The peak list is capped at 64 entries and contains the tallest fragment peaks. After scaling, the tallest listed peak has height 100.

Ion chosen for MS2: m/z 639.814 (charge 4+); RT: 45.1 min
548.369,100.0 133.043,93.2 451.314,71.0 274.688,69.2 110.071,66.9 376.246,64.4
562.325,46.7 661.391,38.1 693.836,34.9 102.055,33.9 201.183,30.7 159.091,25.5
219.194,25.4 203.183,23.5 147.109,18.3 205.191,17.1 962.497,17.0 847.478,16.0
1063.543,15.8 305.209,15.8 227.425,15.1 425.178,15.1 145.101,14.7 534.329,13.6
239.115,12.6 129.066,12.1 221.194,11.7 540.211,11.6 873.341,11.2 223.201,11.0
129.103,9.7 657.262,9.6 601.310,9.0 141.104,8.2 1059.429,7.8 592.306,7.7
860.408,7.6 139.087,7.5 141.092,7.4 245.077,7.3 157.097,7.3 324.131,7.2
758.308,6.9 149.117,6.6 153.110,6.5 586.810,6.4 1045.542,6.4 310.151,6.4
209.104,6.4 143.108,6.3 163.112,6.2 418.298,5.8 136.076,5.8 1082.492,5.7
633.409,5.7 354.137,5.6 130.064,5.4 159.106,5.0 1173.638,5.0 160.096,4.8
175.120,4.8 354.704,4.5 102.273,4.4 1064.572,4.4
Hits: {"[+304.2054]-AWVWN[+0.9840]THADFADEC[+57.0215]PK[+304.2054]": "99%"}
Share of listed intensity explained: 69% | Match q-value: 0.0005 | Measured neutral mass: 2555.227 Da
What each peak is: 102.055 -> imm(E); 110.071 -> imm(H); 133.043 -> imm(C(cam)); 159.091 -> imm(W); 160.096 -> imm(W) isotope; 209.104 -> internal HA; 245.077 -> internal DE; 274.688 -> y2^2; 305.209 -> intact tag; 310.151 -> internal THA; 324.131 -> internal HAD; 354.137 -> internal N[+0.9840]TH; 354.704 -> y3^2; 376.246 -> b1; 425.178 -> internal N[+0.9840]THA; 451.314 -> y1; 534.329 -> a2; 548.369 -> y2; 562.325 -> b2; 633.409 -> a3; 661.391 -> b3; 693.836 -> b9^2; 847.478 -> b4; 860.408 -> b12^2; 962.497 -> b5; 1045.542 -> b6-H2O; 1063.543 -> b6; 1082.492 -> y15-NH3^2

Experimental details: This sample is of Capra hircus origin. Recorded for this sample: strain: Anhui white goat; material: ovary; itraq mix: prepubertal and pubertal ovaries. The digestion used trypsin. MS/MS acquired on Q Exactive HF.